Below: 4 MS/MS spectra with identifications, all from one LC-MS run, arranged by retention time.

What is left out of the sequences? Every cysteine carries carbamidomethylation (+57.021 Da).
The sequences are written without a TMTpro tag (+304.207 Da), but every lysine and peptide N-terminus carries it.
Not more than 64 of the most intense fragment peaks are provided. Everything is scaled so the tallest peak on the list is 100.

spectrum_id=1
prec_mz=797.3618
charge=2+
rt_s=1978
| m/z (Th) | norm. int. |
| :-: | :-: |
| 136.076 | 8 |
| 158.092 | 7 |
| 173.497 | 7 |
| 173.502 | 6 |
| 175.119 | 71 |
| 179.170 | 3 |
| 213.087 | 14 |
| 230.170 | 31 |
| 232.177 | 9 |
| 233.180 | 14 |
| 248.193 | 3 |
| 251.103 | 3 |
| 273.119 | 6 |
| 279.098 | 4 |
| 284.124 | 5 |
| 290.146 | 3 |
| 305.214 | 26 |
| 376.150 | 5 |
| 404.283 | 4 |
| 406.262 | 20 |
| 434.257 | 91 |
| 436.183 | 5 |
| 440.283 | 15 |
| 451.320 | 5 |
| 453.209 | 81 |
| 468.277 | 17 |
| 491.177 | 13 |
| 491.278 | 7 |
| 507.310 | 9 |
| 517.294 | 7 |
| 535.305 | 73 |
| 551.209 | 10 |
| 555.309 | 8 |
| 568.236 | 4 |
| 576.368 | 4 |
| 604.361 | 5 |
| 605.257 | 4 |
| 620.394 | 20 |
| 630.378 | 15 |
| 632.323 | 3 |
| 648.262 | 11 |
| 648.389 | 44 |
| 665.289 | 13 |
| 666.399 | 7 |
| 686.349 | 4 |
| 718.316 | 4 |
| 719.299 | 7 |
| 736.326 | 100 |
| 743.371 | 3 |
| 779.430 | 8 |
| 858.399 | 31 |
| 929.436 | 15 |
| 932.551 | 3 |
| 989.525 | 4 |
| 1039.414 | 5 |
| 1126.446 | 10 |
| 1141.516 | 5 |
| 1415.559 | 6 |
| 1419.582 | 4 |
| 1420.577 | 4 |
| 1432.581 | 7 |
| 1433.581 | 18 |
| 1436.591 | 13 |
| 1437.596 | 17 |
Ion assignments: 175.12 -> y1, 290.15 -> y2, 453.21 -> y3, 568.24 -> y4, 665.29 -> y5, 736.33 -> y6, 1039.41 -> y9, 1126.45 -> y10, 468.28 -> b1, 555.31 -> b2, 686.35 -> b3, 743.37 -> b4, 858.40 -> b5, 929.44 -> b6, 1141.52 -> b8, 158.09 -> y1-NH3, 273.12 -> y2-NH3, 436.18 -> y3-NH3, 551.21 -> y4-NH3, 648.26 -> y5-NH3, 718.32 -> y6-H2O, 719.30 -> y6-NH3, 440.28 -> a1, 213.09 -> int PD, 251.10 -> int DY-CO, 279.10 -> int DY, 284.12 -> int DAP, 376.15 -> int PDY, 491.18 -> int PDYD, 136.08 -> Imm-Y, 305.21 -> intact tag
Proposed sequence: YSMGDAPDYDR - confident
Mods: only the fixed ones

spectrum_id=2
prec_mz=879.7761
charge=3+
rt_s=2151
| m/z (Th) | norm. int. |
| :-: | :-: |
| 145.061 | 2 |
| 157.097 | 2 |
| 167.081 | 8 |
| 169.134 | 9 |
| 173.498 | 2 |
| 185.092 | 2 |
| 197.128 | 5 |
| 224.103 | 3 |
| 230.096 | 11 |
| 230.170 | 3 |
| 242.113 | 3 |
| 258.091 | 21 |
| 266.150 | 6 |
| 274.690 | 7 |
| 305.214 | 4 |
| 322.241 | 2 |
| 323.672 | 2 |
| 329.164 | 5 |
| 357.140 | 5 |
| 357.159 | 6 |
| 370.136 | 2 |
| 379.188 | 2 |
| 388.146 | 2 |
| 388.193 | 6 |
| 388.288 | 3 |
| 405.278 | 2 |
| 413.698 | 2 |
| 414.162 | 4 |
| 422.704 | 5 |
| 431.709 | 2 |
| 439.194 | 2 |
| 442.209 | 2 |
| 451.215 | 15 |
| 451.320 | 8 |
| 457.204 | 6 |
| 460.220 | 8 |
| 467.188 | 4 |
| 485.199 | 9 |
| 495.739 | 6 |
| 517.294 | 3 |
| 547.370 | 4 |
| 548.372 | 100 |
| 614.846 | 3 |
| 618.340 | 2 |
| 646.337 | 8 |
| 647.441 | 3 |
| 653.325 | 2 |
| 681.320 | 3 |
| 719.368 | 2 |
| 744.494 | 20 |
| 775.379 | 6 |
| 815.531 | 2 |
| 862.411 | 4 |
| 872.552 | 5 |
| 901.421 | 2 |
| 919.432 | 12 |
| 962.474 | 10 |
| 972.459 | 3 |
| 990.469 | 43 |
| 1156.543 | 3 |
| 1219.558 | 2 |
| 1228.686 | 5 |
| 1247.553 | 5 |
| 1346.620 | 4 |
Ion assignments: 451.32 -> y1, 548.37 -> y2, 274.69 -> y2++, 647.44 -> y3, 744.49 -> y4, 815.53 -> y5, 872.55 -> y6, 517.29 -> b2-CH4SO, 646.34 -> b3-CH4SO, 775.38 -> b4-CH4SO, 862.41 -> b5-CH4SO, 919.43 -> b6-CH4SO, 990.47 -> b7-CH4SO, 1247.55 -> b9-CH4SO, 1346.62 -> b10-CH4SO, 224.10 -> int PSG-H2O, 242.11 -> int PSG, 357.16 -> int PCV, 305.21 -> intact tag
Proposed sequence: M(ox)EEESGAPCVPSGNGAPVPK - fairly confident
Mods: oxidation on M1

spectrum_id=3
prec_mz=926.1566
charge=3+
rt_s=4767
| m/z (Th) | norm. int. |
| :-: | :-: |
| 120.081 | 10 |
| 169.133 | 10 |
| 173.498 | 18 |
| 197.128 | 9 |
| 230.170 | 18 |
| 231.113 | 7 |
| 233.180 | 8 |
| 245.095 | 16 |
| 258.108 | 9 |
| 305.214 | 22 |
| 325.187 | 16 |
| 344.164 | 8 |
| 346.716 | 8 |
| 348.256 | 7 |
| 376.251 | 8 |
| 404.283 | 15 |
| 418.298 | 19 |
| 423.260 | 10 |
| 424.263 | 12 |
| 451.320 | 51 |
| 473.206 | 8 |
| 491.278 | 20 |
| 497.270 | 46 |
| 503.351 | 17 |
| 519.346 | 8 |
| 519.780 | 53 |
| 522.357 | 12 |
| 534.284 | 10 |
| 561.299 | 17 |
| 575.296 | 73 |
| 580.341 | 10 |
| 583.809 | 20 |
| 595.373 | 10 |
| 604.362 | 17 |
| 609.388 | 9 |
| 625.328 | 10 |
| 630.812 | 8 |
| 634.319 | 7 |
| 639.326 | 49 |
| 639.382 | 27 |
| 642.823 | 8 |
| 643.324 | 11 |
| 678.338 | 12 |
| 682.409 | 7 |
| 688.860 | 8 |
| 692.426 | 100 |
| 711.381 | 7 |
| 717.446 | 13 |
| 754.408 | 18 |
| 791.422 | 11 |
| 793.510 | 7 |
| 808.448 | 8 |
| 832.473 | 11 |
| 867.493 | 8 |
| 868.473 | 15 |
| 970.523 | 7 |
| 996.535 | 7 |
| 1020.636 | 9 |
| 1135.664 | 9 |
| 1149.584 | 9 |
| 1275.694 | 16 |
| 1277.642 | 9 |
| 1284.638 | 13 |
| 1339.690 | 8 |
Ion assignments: 451.32 -> y1, 595.37 -> y3, 692.43 -> y4, 346.72 -> y4++, 418.30 -> b1, 519.35 -> b2, 682.41 -> b3, 868.47 -> b5, 1284.64 -> b10, 325.19 -> int PVQ, 120.08 -> Imm-F, 305.21 -> intact tag
Proposed sequence: ITYGETGGNSPVQEFTVPGSK - fairly confident
Mods: only the fixed ones

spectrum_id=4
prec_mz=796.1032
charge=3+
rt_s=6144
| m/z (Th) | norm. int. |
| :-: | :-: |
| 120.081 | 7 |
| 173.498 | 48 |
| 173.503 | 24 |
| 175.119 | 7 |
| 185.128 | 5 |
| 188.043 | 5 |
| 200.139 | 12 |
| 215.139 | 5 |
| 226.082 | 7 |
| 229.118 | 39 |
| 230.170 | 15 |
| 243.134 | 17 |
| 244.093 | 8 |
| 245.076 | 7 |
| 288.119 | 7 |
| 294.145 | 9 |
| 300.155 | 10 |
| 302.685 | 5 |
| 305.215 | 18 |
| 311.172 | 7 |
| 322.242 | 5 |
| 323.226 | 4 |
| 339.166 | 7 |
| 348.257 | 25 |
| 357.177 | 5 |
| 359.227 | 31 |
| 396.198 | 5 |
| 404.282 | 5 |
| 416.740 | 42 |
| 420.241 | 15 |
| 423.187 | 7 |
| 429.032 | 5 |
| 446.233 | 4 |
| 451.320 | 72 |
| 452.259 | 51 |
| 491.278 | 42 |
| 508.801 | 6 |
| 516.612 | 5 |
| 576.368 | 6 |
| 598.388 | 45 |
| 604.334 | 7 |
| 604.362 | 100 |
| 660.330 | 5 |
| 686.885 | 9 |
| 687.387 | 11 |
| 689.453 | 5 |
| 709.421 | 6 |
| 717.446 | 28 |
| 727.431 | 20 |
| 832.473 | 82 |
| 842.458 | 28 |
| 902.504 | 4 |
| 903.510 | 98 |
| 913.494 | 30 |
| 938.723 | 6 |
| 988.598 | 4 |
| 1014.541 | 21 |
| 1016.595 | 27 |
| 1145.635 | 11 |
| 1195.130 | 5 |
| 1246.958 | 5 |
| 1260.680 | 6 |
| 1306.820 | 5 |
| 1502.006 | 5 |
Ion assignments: 451.32 -> y1, 598.39 -> y2, 727.43 -> y3, 842.46 -> y4, 913.49 -> y5, 1014.54 -> y6, 420.24 -> b1, 491.28 -> b2, 604.36 -> b3, 717.45 -> b4, 832.47 -> b5, 903.51 -> b6, 1016.60 -> b7, 1145.64 -> b8, 709.42 -> y3-H2O, 576.37 -> a3, 689.45 -> a4, 988.60 -> a7, 185.13 -> int AI, 215.14 -> int LT, 226.08 -> int EN-H2O, 229.12 -> int LD, 243.13 -> int LE, 244.09 -> int EN, 245.08 -> int DE, 288.12 -> int TAD, 300.16 -> int LDA, 339.17 -> int LEN-H2O, 357.18 -> int LEN, 120.08 -> Imm-F, 305.22 -> intact tag
Proposed sequence: DAILDALENLTADEFK - confident
Mods: only the fixed ones

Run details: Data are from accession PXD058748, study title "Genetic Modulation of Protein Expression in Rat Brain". The sample is from Rattus norvegicus. Recorded for this sample: material: whole brain. Proteolytic enzyme: trypsin. Fragment spectra were generated by HCD and measured on Orbitrap Fusion.